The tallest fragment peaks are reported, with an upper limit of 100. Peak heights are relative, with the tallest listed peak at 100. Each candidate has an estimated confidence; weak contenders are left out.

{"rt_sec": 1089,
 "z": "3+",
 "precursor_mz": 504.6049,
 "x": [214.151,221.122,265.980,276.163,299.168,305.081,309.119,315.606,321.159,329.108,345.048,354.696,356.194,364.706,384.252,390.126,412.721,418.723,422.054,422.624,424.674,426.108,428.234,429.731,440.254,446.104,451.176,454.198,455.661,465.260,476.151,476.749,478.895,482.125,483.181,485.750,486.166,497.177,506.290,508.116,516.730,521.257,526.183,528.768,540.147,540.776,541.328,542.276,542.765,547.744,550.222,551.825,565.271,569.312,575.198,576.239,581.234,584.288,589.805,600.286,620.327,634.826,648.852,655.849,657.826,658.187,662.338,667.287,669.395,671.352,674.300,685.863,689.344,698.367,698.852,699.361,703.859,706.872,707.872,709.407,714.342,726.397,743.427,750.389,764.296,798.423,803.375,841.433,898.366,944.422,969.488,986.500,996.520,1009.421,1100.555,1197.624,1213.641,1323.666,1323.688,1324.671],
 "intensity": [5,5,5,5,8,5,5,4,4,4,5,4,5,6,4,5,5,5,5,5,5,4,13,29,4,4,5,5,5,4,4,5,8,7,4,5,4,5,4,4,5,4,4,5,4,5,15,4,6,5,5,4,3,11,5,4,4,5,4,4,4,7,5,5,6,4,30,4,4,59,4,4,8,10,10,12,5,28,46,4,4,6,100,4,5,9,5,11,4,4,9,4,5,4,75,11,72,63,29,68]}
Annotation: y_6 at 743.427, y_7^2 at 429.731, y_9 at 1100.555, y_10 at 1213.641, y_11^2 at 671.352, y_12^2 at 706.872, b_3 at 299.168, y_3-17 at 428.234, y_6-17 at 726.397, y_7-17 at 841.433, y_8-17 at 969.488, y_11-18 at 1323.688, y_11-17 at 1324.671, internal QIN at 356.194
Call: VAQINQDGQLNRR (prob. 99%)
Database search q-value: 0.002
Protein: TonB-dependent outer membrane receptor ChvT (chvT, A0A0H3CCA6)
Protein positions: 189-201
Species: Caulobacter vibrioides
Neutral mass: 1510.793 Da
Specificity: one end was not made by the enzyme

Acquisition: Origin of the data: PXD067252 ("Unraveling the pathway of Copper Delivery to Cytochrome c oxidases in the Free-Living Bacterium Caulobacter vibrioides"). Organism: Caulobacter vibrioides NA1000. Sample conditions: strain: NA1000; material: whole cells. The peptides result from digestion with trypsin. Tandem mass spectra were obtained on timsTOF Pro.